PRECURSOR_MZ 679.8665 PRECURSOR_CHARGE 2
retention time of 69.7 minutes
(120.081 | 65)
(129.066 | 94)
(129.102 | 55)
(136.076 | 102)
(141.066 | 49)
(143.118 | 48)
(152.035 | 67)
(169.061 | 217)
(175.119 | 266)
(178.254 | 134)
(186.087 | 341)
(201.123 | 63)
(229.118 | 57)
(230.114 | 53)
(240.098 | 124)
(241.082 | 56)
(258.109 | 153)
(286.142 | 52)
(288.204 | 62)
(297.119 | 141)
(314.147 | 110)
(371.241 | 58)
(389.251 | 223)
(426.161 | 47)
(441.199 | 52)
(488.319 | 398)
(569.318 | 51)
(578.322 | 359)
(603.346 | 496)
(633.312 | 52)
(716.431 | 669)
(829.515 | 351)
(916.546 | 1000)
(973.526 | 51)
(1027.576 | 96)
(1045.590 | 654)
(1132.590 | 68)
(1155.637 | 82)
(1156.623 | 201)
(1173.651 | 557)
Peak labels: y1 +R at 175.12; y2 +I at 288.20; y3 +T at 389.25; y4 +V at 488.32; y5 +D at 603.35; y6 +L at 716.43; y7 +L at 829.52; y8 +S at 916.55; y9 +E at 1045.59; y10 +Q at 1173.65; b2 +GQ at 186.09; b3 +Q at 314.15; y3-H2O at 371.24; y9-H2O at 1027.58; y10-H2O at 1155.64; y10-NH3 at 1156.62; y10-H2O^2 at 578.32; b2-NH3 at 169.06; b3-NH3 at 297.12; b4-NH3 at 426.16; int SL at 201.12; int LD at 229.12; int QE-CO at 230.11; int QE-H2O at 240.10; int QE at 258.11
Top hit: GQQESLLDVTIR [almost certain, 99%]
Calculated monoisotopic mass: 1357.7201 Da
Mass error: -1.2 ppm
Matched intensity: 87%
Backbone bonds with an ion: 10 of 11
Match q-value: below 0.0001
Measured neutral mass: 1357.718 Da
Order taken from the database: G1-Q2

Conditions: The sample was sourced from Moorella thermoacetica ATCC 39073. Sample details: strain: ATCC 39073. The protease here was trypsin. Measured on Orbitrap Fusion Lumos (HCD).